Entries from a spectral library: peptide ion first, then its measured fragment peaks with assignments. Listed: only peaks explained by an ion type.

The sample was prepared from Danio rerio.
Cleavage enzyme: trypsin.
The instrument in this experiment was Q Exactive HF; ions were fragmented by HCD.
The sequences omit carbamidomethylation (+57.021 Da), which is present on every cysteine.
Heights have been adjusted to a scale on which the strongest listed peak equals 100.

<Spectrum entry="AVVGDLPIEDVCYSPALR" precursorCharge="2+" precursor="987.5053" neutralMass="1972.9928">
<masses>136.076 143.119 171.113 175.120 183.149 185.129 211.144 270.182 272.124 286.142 340.188 371.192 385.209 424.219 442.232 455.214 456.297 527.320 543.325 554.280 555.317 706.391 710.352 766.892 866.423 965.491 1080.516 1209.564 1322.632 1419.697 1532.775 1647.812 1704.822</masses>
<heights>3 7 16 6 7 3 4 6 19 3 3 4 5 6 15 5 9 7 7 2 7 7 14 5 12 13 13 16 7 100 6 3 7</heights>
<annotation>"imm. Y" "a2" "b2" "y1" "int. LP-CO" "int. AL" "int. LP" "b3" "int. VGD" "int. GDL" "int. PIE" "int. VVGD" "int. VGDL" "b5-H2O" "b5" "int. PIED" "y4" "a6" "y5" "int. PIEDV" "b6" "y6" "y12++" "y13++" "y7" "y8" "y9" "y10" "y11" "y12" "y13" "y14" "y15"</annotation>
</Spectrum>
Probability correct: 0.99

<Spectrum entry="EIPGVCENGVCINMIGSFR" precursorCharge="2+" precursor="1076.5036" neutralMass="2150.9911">
<masses>120.081 133.044 155.083 175.120 211.146 215.141 228.135 254.151 258.147 414.183 466.244 710.374 785.369 824.416 946.947 955.445 1097.537 1253.613 1367.648 1656.735</masses>
<heights>14 7 10 21 7 17 9 22 8 12 25 13 8 16 15 100 33 20 13 25</heights>
<annotation>"imm. F" "imm. C(cam)" "int. PG" "y1" "int. IP" "a2" "int. IN" "int. PGV" "int. IGS" "int. PGVC" "y4" "y6" "b7" "y7" "y17-NH3++" "y17++" "y9" "y11" "y12" "y14"</annotation>
</Spectrum>
Probability correct: 0.99